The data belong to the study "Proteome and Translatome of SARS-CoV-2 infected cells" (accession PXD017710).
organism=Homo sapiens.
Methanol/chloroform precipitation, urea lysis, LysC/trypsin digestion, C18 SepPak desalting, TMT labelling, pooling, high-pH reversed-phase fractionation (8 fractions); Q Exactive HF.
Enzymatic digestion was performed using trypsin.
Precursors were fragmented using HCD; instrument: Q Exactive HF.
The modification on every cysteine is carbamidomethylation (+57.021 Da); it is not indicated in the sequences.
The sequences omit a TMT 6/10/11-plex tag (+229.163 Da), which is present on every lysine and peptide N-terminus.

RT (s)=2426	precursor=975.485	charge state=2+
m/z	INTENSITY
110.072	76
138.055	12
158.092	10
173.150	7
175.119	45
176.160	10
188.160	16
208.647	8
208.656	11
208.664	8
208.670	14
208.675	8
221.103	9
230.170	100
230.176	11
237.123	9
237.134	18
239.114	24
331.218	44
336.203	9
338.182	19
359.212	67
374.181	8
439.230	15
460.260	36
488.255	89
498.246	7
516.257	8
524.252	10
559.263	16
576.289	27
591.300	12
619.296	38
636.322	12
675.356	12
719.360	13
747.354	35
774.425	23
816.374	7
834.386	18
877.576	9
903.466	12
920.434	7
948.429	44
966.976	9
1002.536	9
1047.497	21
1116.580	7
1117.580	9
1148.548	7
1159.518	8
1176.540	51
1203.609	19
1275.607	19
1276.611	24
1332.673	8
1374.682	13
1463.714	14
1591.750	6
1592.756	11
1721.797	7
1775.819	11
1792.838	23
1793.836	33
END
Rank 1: EEMQSNVEVVHTYR, high
Mods: only the fixed ones
Monoisotopic mass: 1948.9516 Da
Explained intensity: 80%
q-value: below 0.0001
Taxon: Homo sapiens
Order not shown by the fragments: none
Peak annotations: whole tag = 230.170; b2 = 488.255; immonium H = 110.072; b1 = 359.212; b8 = 1176.540; y1 = 175.119; b6 = 948.429; a1 = 331.218; b3 = 619.296; a2 = 460.260; b4 = 747.354; y4 = 576.289; internal-HT = 239.114; b9+i = 1276.611; y6 = 774.425; b7 = 1047.497; y2 = 338.182; b9 = 1275.607; y10 = 1203.609; internal-VH = 237.134; b5 = 834.386; y4-NH3 = 559.263; y3 = 439.230; b10 = 1374.682; a4 = 719.360; y7 = 903.466; y5 = 675.356; a3 = 591.300; y13+i = 1592.756; y1-NH3 = 158.092; precursor-NH3²⁺ = 966.976; y9+i = 1117.580; internal-VVH = 336.203; internal-HT-H2O = 221.103; y8 = 1002.536; b8-NH3 = 1159.518; a6 = 920.434; a8 = 1148.548; b5-H2O = 816.374; y9 = 1116.580; y13 = 1591.750